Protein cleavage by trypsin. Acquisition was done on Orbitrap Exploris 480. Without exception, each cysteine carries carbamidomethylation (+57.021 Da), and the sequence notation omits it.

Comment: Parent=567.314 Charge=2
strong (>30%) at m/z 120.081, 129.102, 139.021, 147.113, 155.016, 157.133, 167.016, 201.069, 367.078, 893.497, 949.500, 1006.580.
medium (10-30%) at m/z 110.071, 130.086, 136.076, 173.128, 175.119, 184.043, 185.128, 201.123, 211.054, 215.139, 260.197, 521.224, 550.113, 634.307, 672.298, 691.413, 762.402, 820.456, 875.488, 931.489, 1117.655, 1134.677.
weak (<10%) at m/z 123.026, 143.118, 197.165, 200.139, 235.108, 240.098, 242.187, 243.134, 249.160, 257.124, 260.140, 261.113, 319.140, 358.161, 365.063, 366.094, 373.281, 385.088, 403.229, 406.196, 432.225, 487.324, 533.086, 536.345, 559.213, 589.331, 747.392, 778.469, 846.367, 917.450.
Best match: ALEEGFNLIK [high]
Formula: C52H84N12O16
Calculated mass: 1132.6128 Da
Backbone bonds with an ion: 7 of 9
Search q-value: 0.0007
Observed mass: 1132.613 Da
Order taken from the database: A1-L2, G5-F6
Explained peaks:
| m/z | ion |
|---|---|
| 147.113 | y1 +K |
| 260.197 | y2 +I |
| 373.281 | y3 +L |
| 487.324 | y4 +N |
| 691.413 | y6 +GF |
| 820.456 | y7 +E |
| 949.500 | y8 +E |
| 185.128 | b2 +AL |
| 129.102 | y1-H2O |
| 130.086 | y1-NH3 |
| 931.489 | y8-H2O |
| 157.133 | a2 |
| 319.140 | internal-GFN |
| 432.225 | internal-GFNL |
| 120.081 | imm. F |
Likely interfering peptide: KLDIEYILK/2 at m/z 567.84, with b2 242.187, y4 536.345, b6 762.402, y6 778.469, b7 875.488, y7 893.497, y8 1006.580